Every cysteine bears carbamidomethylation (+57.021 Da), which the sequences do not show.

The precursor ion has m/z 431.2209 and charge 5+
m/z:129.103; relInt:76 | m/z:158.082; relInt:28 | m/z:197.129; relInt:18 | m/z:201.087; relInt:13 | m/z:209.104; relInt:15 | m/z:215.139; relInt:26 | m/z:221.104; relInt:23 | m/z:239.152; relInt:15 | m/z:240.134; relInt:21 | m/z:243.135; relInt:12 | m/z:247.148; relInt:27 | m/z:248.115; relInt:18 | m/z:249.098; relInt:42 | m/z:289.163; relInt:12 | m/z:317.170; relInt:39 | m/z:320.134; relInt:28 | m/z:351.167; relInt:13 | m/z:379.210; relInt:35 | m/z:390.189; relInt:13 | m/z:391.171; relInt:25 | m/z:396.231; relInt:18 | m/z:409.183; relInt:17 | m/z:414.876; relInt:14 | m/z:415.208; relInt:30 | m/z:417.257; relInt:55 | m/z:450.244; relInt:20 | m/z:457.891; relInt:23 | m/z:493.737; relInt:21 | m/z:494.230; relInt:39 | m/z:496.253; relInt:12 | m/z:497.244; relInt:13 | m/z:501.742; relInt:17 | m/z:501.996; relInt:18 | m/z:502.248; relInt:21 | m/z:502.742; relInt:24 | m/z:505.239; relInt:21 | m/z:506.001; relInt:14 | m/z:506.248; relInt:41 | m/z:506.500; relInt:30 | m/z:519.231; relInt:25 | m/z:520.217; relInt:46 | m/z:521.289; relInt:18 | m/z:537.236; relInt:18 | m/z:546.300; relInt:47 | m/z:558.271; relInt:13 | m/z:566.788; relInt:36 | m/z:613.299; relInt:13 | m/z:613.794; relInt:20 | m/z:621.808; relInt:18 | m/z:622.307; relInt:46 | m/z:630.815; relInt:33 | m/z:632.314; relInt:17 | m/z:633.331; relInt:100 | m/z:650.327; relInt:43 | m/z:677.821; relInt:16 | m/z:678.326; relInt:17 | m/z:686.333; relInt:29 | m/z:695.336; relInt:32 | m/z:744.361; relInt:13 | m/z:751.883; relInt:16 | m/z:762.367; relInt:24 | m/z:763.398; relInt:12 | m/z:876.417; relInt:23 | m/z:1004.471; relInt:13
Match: LQHAAELEQKQNESENRK
How sure: near certain, 99%
Not ruled out: nothing close
PTMs: none
Molecular formula: C88H146N30O33
Monoisotopic mass: 2151.0669 Da
Precursor mass error: +0.6 ppm
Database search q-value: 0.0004
Protein match: Inositol 1,4,5-trisphosphate-gated calcium channel ITPR2 (Itpr2, Q9Z329)
Residues: 92-109
Precursor neutral mass: 2151.068 Da
Fragment matches:
m/z:129.103; relInt:76; annotation:y1-H2O | m/z:158.082; relInt:28; annotation:unassigned | m/z:197.129; relInt:18; annotation:unassigned | m/z:201.087; relInt:13; annotation:internal-AE | m/z:209.104; relInt:15; annotation:internal-HA | m/z:215.139; relInt:26; annotation:internal-EL-CO | m/z:221.104; relInt:23; annotation:unassigned | m/z:239.152; relInt:15; annotation:unassigned | m/z:240.134; relInt:21; annotation:unassigned | m/z:243.135; relInt:12; annotation:internal-EL | m/z:247.148; relInt:27; annotation:unassigned | m/z:248.115; relInt:18; annotation:unassigned | m/z:249.098; relInt:42; annotation:unassigned | m/z:289.163; relInt:12; annotation:unassigned | m/z:317.170; relInt:39; annotation:y5(2+) | m/z:320.134; relInt:28; annotation:unassigned | m/z:351.167; relInt:13; annotation:unassigned | m/z:379.210; relInt:35; annotation:b3 | m/z:390.189; relInt:13; annotation:unassigned | m/z:391.171; relInt:25; annotation:unassigned | m/z:396.231; relInt:18; annotation:unassigned | m/z:409.183; relInt:17; annotation:internal-HAAE | m/z:414.876; relInt:14; annotation:unassigned | m/z:415.208; relInt:30; annotation:unassigned | m/z:417.257; relInt:55; annotation:y3 | m/z:450.244; relInt:20; annotation:b4 | m/z:457.891; relInt:23; annotation:unassigned | m/z:493.737; relInt:21; annotation:y8-H2O(2+) | m/z:494.230; relInt:39; annotation:y8-NH3(2+) | m/z:496.253; relInt:12; annotation:unassigned | m/z:497.244; relInt:13; annotation:unassigned | m/z:501.742; relInt:17; annotation:unassigned | m/z:501.996; relInt:18; annotation:unassigned | m/z:502.248; relInt:21; annotation:b9-NH3(2+) | m/z:502.742; relInt:24; annotation:y8(2+) | m/z:505.239; relInt:21; annotation:unassigned | m/z:506.001; relInt:14; annotation:unassigned | m/z:506.248; relInt:41; annotation:unassigned | m/z:506.500; relInt:30; annotation:unassigned | m/z:519.231; relInt:25; annotation:unassigned | m/z:520.217; relInt:46; annotation:unassigned | m/z:521.289; relInt:18; annotation:b5 | m/z:537.236; relInt:18; annotation:unassigned | m/z:546.300; relInt:47; annotation:y4 | m/z:558.271; relInt:13; annotation:y9-NH3(2+) | m/z:566.788; relInt:36; annotation:y9(2+) | m/z:613.299; relInt:13; annotation:unassigned | m/z:613.794; relInt:20; annotation:unassigned | m/z:621.808; relInt:18; annotation:y10-H2O(2+) | m/z:622.307; relInt:46; annotation:y10-NH3(2+) | m/z:630.815; relInt:33; annotation:y10(2+) | m/z:632.314; relInt:17; annotation:b6-H2O | m/z:633.331; relInt:100; annotation:y5 | m/z:650.327; relInt:43; annotation:b6 | m/z:677.821; relInt:16; annotation:unassigned | m/z:678.326; relInt:17; annotation:unassigned | m/z:686.333; relInt:29; annotation:y11-H2O(2+) | m/z:695.336; relInt:32; annotation:y11(2+) | m/z:744.361; relInt:13; annotation:y6-H2O | m/z:751.883; relInt:16; annotation:y12(2+) | m/z:762.367; relInt:24; annotation:y6 | m/z:763.398; relInt:12; annotation:b7 | m/z:876.417; relInt:23; annotation:y7 | m/z:1004.471; relInt:13; annotation:y8

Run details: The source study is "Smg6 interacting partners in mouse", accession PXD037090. The sample is from Mus musculus. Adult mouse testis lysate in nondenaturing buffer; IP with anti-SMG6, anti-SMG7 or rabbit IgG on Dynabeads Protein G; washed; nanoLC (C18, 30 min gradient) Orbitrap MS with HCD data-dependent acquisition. Sample conditions: material: testis lysate; treatment: immunoprecipitation with anti-SMG7. For digestion, trypsin was used. Acquisition: HCD on LTQ Orbitrap Elite.